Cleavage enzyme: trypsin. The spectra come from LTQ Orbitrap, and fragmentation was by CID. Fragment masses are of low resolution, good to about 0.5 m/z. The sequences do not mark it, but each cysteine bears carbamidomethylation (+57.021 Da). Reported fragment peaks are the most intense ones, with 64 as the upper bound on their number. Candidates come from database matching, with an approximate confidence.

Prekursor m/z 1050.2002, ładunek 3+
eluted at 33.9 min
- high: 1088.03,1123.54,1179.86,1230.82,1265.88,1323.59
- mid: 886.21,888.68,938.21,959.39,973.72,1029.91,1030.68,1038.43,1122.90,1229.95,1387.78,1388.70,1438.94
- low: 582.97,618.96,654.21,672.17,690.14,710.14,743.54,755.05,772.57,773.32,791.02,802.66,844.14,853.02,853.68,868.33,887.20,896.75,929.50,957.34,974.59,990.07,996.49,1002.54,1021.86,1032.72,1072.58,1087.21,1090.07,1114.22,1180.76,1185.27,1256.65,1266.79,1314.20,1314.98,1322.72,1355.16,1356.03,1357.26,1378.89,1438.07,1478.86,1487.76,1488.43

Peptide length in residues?
31 residues long.

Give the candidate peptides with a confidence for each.
SGETEDATIADIAVATNAGQIKTGSLSRTDR - 99%

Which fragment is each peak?
802.66 = y15++ | 853.02 = y16++ | 888.68 = y17++ | 938.21 = y18++ | 973.72 = y19++ | 1029.91 = y20++ | 1088.03 = y21++ | 1123.54 = y22++ | 1179.86 = y23++ | 1229.95 = y24++ | 1265.88 = y25++ | 1323.59 = y26++ | 1387.78 = y27++ | 1438.07 = y28++ | 959.39 = y28+++ | 690.14 = b7 | 1487.76 = b30++ | 957.34 = b10-H2O

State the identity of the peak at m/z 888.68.
The identity of the m/z 888.68 peak is y17++: the last 17 residues (ATNAGQIKTGSLSRTDR), charge 2+.

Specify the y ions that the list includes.
y15, y16, y17, y18, y19, y20, y21, y22, y23, y24, y25, y26, y27 and y28.

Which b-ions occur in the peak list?
b7 and b30.

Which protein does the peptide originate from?
Enolase (eno, A0A2T5IN80), residues 370 to 400.